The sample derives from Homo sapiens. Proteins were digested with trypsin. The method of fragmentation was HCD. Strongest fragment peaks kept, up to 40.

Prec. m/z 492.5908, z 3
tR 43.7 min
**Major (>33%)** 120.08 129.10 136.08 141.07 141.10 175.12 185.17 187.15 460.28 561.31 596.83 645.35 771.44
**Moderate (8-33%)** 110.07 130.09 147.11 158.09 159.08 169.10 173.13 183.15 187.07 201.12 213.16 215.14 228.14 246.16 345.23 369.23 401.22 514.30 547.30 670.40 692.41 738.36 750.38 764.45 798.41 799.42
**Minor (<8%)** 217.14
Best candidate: ADPASDRASLFVAR (99%)
Modified residues: none
Calculated mass: 1474.7528 Da
Precursor mass error: -1.5 ppm
Intensity explained: 40%
Bond coverage: 8 of 13
Precursor neutral mass: 1474.751 Da
Stretches of unproven order: A1-D2, S5-D6, R7-A8, S9-F11
Ions assigned: 175.12 y1 | 246.16 y2 | 345.23 y3 | 692.41 y6 | 460.28 y8++ | 561.31 y10++ | 596.83 y11++ | 645.35 y12++ | 187.07 b2 | 158.09 y1-NH3 | 159.08 a2 | 120.08 immonium F